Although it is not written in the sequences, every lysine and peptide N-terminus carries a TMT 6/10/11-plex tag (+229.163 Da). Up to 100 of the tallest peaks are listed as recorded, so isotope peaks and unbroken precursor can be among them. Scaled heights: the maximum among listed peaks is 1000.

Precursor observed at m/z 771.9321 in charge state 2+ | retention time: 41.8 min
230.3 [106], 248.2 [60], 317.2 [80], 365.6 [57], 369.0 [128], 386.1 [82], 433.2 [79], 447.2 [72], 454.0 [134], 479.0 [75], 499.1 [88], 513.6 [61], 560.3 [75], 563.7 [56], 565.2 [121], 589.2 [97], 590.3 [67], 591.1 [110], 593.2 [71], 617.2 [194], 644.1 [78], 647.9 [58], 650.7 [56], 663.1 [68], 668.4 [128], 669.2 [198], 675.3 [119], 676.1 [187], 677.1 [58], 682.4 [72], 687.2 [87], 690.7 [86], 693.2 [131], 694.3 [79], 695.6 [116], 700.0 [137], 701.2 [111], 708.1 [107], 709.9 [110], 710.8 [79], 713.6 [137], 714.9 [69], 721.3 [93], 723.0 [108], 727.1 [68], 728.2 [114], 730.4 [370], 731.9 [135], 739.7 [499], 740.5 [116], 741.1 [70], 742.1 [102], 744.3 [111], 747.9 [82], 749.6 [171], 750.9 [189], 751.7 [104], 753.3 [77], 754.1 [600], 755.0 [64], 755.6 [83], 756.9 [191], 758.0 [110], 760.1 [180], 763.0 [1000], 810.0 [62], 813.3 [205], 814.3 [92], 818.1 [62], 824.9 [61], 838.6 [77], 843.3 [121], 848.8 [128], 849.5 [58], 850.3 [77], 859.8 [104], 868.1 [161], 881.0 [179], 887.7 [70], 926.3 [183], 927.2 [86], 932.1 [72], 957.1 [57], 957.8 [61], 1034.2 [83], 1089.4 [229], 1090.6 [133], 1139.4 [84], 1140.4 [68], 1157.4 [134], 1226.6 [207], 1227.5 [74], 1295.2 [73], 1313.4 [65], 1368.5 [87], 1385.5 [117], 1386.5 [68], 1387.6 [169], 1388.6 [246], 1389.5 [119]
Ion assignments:
386.1: y3
499.1: y4
700.0: y6
813.3: y7
926.3: y8
1089.4: y9
1226.6: y10
317.2: b1
454.0: b2
617.2: b3
730.4: b4
843.3: b5
1157.4: b8
1368.5: b10
369.0: y3-NH3
1139.4: b8-H2O
589.2: a3
763.0: prec-H2O++
814.3: y7 M+1
927.2: y8 M+1
1227.5: y10 M+1
Suggested sequence: SHYIINSLPNR 99%
Elemental formula: C66[13C]4H112N19[15N]O19
Monoisotopic mass: 1541.8517 Da
Explained intensity: 30%
Backbone bonds with an ion: 8 of 10
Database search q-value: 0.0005
Organism: Homo sapiens
Cleavage: one end was not made by the enzyme
Residues the ladder does not order: N6-S7, P9-N10

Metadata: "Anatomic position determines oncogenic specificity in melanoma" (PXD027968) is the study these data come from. The analysed material came from Homo sapiens. Experimental condition: strain: WM3918; material: melanoma cells; genotype: CRKL overexpression; extract: anti-V5 immunoprecipitation; multiplexed groups: V5-tagged CRKL bait (6 replicates) and untagged CRKL control (5 replicates). The digestion used trypsin. Acquired on Orbitrap Fusion Lumos with CID. Fragment masses are of low resolution, good to about 0.5 m/z.